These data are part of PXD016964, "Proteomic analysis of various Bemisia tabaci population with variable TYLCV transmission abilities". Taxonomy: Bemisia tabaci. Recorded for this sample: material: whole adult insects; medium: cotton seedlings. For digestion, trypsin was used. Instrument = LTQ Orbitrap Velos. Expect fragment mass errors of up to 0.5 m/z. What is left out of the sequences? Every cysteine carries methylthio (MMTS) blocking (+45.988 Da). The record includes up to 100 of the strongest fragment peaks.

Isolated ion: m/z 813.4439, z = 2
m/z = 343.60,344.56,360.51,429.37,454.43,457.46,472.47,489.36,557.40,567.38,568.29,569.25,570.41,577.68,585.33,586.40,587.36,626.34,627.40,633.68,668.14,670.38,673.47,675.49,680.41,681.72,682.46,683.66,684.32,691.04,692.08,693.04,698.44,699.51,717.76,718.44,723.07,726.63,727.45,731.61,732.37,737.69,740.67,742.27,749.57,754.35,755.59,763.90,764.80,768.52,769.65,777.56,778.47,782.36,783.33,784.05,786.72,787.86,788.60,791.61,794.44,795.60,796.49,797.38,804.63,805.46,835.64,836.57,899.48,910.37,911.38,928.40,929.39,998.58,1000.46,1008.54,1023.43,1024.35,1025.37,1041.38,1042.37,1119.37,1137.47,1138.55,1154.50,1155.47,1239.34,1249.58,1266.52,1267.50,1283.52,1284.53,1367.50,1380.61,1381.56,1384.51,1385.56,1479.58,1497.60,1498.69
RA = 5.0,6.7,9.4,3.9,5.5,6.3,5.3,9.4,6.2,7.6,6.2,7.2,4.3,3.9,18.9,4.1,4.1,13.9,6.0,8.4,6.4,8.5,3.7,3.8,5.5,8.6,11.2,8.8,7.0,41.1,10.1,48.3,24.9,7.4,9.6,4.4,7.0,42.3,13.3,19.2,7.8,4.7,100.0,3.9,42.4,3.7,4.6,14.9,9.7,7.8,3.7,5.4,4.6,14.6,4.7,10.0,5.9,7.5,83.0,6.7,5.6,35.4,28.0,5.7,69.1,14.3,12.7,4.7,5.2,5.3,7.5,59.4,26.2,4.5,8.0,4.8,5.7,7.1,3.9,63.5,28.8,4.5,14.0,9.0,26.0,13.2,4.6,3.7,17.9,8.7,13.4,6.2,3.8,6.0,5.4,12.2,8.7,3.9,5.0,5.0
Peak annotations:
489.36: y4
626.34: y5 +H
928.40: y8 +NST
1041.38: y9 +I
1154.50: y10 +I
1283.52: y11 +E
1384.51: y12 +T
693.04: y12^2
1497.60: y13 +L
749.57: y13^2
585.33: b5
698.44: b6 +I
899.48: b8 +NS
1000.46: b9 +T
1137.47: b10 +H
1266.52: b11 +E
1380.61: b12 +N
691.04: b12^2
910.37: y8-18
911.38: y8-17
1023.43: y9-18
1024.35: y9-17
567.38: b5-18
680.41: b6-18
794.44: b7-18
1249.58: b11-17
557.40: a5
670.38: a6
740.67: b13^2 or y13-18^2
804.63: precursor-18^2
586.40: b5 isotope
627.40: y5 isotope
699.51: b6 isotope
929.39: y8 isotope
1025.37: y9-17 isotope
1042.37: y9 isotope
1138.55: b10 isotope
1155.47: y10 isotope
1267.50: b11 isotope
1284.53: y11 isotope
1381.56: b12 isotope
1385.56: y12 isotope
1498.69: y13 isotope
Possible peptides:
#1 KLTEIINSTHENVK	very strong
PTMs: none | Elemental formula: C70H120N20O24 | Share of listed intensity explained: 59% | Cleavages seen: 11 of 13 | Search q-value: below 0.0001 | Species: Bemisia tabaci | Observed mass: 1624.873 Da | Residues whose order the peaks leave open: N7-S8, V13-K14